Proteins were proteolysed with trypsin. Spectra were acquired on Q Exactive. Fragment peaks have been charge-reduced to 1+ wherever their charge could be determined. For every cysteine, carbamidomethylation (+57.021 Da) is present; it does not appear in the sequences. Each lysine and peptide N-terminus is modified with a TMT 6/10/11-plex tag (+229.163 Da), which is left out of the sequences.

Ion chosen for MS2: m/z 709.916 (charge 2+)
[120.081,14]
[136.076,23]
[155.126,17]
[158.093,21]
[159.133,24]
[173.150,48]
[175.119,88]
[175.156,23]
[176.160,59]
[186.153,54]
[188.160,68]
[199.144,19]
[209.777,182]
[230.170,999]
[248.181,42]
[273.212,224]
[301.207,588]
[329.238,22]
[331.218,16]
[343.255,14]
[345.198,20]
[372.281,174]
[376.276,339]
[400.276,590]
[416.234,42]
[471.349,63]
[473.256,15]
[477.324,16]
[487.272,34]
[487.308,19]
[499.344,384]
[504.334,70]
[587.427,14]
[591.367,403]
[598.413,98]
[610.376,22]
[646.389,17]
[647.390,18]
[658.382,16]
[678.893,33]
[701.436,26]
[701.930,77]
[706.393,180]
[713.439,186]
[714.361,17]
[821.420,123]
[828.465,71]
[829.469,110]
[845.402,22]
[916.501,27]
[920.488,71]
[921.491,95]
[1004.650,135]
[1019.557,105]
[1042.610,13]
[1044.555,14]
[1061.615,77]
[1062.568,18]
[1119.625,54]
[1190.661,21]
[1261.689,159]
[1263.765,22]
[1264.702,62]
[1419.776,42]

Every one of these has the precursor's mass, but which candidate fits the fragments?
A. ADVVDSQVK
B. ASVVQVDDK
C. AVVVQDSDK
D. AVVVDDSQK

It is D, AVVVDDSQK. b and y ions with a match: 3 for A, 3 for B, 8 for C and 13 for D.

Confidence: 0.99
Labelled peaks:
230.17  intact tag
400.28  b_2
301.21  b_1
591.37  y_3
499.34  b_3
376.28  y_1
273.21  a_1
713.44  b_5
706.39  y_4
372.28  a_2
821.42  y_5
1019.56  y_7
598.41  b_4
828.47  b_6
920.49  y_6
504.33  y_2
471.35  a_3
487.31  y_2-NH3
199.14  int. VV